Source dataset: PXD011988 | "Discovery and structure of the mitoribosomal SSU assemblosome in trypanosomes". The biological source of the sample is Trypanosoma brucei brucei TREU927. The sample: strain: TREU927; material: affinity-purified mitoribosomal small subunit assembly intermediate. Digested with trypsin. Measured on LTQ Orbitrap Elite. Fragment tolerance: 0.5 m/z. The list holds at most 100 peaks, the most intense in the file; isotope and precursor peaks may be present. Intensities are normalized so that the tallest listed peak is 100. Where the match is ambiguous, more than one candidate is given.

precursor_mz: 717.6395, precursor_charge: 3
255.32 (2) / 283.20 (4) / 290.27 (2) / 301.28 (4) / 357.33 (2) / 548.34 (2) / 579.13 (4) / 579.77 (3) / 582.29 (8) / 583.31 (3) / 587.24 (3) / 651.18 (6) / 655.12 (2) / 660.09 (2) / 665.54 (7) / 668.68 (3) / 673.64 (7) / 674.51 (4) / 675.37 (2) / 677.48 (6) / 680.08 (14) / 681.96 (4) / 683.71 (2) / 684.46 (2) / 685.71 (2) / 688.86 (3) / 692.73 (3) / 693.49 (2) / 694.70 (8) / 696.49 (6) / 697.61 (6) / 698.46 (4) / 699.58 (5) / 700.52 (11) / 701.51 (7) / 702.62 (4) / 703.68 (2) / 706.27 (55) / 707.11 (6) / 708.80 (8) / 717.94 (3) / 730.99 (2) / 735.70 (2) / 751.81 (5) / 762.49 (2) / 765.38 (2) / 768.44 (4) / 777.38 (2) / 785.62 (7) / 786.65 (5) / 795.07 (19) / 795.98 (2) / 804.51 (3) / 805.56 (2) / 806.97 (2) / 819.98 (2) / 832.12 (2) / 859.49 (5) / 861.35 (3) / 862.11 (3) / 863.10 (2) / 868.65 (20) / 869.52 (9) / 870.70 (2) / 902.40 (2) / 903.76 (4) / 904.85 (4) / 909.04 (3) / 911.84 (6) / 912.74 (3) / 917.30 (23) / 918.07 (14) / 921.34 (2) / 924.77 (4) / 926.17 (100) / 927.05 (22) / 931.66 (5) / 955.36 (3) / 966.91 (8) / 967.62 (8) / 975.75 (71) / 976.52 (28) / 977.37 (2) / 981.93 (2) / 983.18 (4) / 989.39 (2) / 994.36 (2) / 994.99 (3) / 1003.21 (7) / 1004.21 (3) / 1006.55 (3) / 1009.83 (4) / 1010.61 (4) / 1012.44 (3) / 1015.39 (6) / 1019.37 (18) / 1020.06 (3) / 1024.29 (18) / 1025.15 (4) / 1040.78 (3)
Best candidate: NSVDFSTVANYFADSYGQK, carrying a potassium ion in place of a proton (+37.956 Da) at an undetermined site
Certainty: highly likely
Source protein: Uncharacterized protein (Tb05.45E22.350, Q57Z41) | Location: 396-414 | Taxon: Trypanosoma brucei | Neutral mass: 2149.897 Da
What each peak is:
  926.17 y16++
  975.75 y17++
  917.30 y16-H2O++ or y16-NH3++
  868.65 y15++
  795.07 y14++
  1019.37 y18++
  582.29 y5
  708.80 b13++
  966.91 y17-NH3++ or y17-H2O++
  301.28 b3
  583.31 y5 M+1
  921.34 b9